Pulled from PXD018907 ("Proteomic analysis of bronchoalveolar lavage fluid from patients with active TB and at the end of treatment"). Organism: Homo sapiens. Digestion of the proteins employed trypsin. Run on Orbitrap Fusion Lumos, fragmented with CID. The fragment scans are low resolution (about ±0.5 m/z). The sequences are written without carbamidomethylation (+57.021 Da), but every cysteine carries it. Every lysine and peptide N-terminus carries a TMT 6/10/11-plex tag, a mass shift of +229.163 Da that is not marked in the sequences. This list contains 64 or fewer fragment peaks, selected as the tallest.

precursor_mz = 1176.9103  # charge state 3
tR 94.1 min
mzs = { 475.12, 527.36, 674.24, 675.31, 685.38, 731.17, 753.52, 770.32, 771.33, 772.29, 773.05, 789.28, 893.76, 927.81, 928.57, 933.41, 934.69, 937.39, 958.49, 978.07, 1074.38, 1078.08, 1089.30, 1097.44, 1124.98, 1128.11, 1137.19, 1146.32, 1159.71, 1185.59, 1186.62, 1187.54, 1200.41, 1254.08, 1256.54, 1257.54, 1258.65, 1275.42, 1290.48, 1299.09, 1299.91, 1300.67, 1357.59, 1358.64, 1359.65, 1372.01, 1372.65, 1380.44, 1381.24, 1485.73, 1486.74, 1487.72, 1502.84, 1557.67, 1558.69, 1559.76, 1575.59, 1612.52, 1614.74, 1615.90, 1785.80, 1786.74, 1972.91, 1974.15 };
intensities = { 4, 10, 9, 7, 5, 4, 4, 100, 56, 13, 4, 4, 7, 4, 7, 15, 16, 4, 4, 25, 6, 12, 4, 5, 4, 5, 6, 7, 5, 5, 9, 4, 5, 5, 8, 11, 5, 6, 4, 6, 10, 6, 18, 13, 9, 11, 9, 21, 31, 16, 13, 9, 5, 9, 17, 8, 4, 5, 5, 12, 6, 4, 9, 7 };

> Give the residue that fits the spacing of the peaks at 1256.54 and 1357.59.
A gap of 101.05 fits threonine (T), residue mass 101.05.

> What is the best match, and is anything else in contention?
* SPIFGPEEVNSVEGNSVSITCYYPPTSVNR: 99%

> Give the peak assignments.
475.12 is y4 | 527.36 is b3 | 674.24 is b4 | 770.32 is y7 | 771.33 is y7 isotope | 933.41 is y8 | 1128.11 is b20-H2O 2+ | 1137.19 is b20 2+ | 1185.59 is b9 | 1256.54 is y10 | 1299.09 is b22 2+ | 1357.59 is y11 | 1358.64 is y11 isotope | 1380.44 is b23 2+ | 1485.73 is b12 | 1486.74 is b12 isotope | 1557.67 is y13 | 1558.69 is y28 2+ | 1614.74 is b13 | 1785.80 is b15 | 1786.74 is b15 isotope

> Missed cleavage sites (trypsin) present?
No missed sites.

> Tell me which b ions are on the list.
b3, b4, b9, b12, b13, b15, b20, b22 and b23.